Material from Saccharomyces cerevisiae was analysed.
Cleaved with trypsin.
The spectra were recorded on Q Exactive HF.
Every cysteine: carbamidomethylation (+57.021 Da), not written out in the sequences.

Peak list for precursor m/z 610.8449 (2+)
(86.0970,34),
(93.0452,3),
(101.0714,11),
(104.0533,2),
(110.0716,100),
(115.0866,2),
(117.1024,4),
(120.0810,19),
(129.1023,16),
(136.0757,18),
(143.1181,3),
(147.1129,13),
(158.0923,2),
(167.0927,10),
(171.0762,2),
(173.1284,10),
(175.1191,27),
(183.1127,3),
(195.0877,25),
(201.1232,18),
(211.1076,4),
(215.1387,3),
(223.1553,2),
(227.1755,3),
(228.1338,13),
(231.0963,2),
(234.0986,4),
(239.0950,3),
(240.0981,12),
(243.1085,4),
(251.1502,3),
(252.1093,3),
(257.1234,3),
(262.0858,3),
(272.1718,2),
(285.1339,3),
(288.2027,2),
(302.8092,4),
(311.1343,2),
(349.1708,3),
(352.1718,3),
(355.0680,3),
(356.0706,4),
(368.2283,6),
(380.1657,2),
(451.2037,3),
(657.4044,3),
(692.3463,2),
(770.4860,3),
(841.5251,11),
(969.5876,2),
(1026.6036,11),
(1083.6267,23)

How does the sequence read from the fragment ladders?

The precursor appears at m/z 610.8449 with charge 2+; its neutral mass is 1219.675 Da.

From a start of water plus a proton (19.018), the y ions read from the C-terminal end:
y1 175.1191: +156.1013 = R
y2 288.2027: +113.0836 = L/I
y? 657.4044: +369.2017 = an open gap
y? 770.4860: +113.0816 = L/I
y? 841.5251: +71.0391 = A
y? 969.5876: +128.0625 = Q
y? 1026.6036: +57.0160 = G
y? 1083.6267: +57.0231 = G
What is left from the last y ion to MH+: 137.06 = H

b ions, from the N-terminus, starting at a proton (1.007):
b2 195.0877: +194.0804 = a mass that would fit G + H
b3 252.1093: +57.0216 = G
b4 380.1657: +128.0564 = Q
b5 451.2037: +71.0380 = A
b7 692.3463: +241.1426 = a mass that would fit L/I + Q

The complement of y 657.4044 lies 128.06 from b 692.3463: Q
The complement of y 288.2027 lies 241.14 from b 692.3463: a mass that would fit L/I + Q

Partial sequence: HGGQALQ[241.14]LR. I and L are not distinguished.

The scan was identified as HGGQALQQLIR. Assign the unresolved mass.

Gap 241.14 -> QL (241.143)
Calculated mass 1219.679 Da; observed 1219.675 Da.

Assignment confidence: 99%
Peak identities:
mz,ion
175.1191,y1
288.2027,y2
657.4044,y5
770.4860,y6
841.5251,y7
969.5876,y8
1026.6036,y9
1083.6267,y10
195.0877,b2
252.1093,b3
380.1657,b4
451.2037,b5
692.3463,b7
158.0923,y1-NH3
234.0986,b3-H2O
167.0927,a2
352.1718,a4
227.1755,internal-LI
243.1085,internal-GGQ
257.1234,internal-QQ
86.0970,imm(L/I)
101.0714,imm(Q)
110.0716,imm(H)